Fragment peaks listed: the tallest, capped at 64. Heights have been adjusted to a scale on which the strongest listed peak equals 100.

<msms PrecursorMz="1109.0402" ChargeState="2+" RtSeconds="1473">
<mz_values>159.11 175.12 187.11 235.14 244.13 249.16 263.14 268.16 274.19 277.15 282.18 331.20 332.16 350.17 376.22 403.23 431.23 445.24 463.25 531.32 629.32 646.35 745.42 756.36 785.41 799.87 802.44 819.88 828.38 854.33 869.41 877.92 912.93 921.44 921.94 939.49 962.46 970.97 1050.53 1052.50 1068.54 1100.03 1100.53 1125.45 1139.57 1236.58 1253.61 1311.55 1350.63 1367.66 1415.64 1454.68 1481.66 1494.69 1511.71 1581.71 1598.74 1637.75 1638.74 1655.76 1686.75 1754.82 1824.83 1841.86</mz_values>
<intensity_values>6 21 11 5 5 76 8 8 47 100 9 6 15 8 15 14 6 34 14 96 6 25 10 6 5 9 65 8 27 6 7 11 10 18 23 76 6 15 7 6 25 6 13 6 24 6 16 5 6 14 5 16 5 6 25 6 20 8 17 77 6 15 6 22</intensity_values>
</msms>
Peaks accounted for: 175.12: y1 +R; 274.19: y2 +V; 403.23: y3 +E; 531.32: y4 +K; 646.35: y5 +D; 745.42: y6 +V; 802.44: y7 +G; 939.49: y8 +H; 1068.54: y9 +E; 1139.57: y10 +A; 1253.61: y11 +N; 1367.66: y12 +N; 1454.68: y13 +S; 1511.71: y14 +G; 756.36: y14++; 1598.74: y15 +S; 799.87: y15++; 1655.76: y16 +G; 828.38: y16++; 1754.82: y17 +V; 877.92: y17++; 1841.86: y18 +S; 921.44: y18++; 970.97: y19++ +V; 1052.50: y20++ +Y; 277.15: b2 +IY; 376.22: b3 +V; 463.25: b4 +S; 1415.64: b14; 1686.75: b17 +GVD; 629.32: y5-NH3; 785.41: y7-NH3; 1050.53: y9-H2O; 1236.58: y11-NH3; 1350.63: y12-NH3; 1494.69: y14-NH3; 1581.71: y15-NH3; 1637.75: y16-H2O; 1638.74: y16-NH3; 819.88: y16-NH3++; 869.41: y17-NH3++; 1824.83: y18-NH3; 912.93: y18-NH3++; 962.46: y19-NH3++; 445.24: b4-H2O; 249.16: a2; 1100.03: parent-H2O++; 1100.53: parent-NH3++; 159.11: VS-CO internal; 187.11: VS internal; 235.14: YV-CO internal; 244.13: DK internal; 263.14: YV internal; 332.16: YVS-H2O internal; 350.17: YVS internal; 921.94: y18++ M+1
Top hit: IYVSVGSGSNNAEHGVDKEVR (prob. 0.99)
Formula: C93H149N29O34 | Error: -7.4 ppm | Share of listed intensity explained: 96% | Bond coverage: 20 of 20 | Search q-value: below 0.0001 | Source protein: Glucose/sorbosone dehydrogenase-like protein (Fjoh_0422, A5FMV9) | Protein positions: 202-222 | Stretches of unproven order: none

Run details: The sample material stems from Flavobacterium johnsoniae UW101. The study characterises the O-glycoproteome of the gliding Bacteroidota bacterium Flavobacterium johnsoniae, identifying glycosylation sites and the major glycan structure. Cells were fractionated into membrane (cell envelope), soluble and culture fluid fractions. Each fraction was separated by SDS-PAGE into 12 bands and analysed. Sample conditions: strain: UW101; material: soluble fraction; extract: SDS-PAGE gel bands, trypsin digest. Enzyme: trypsin. The experiment used Orbitrap Fusion Lumos as its mass spectrometer.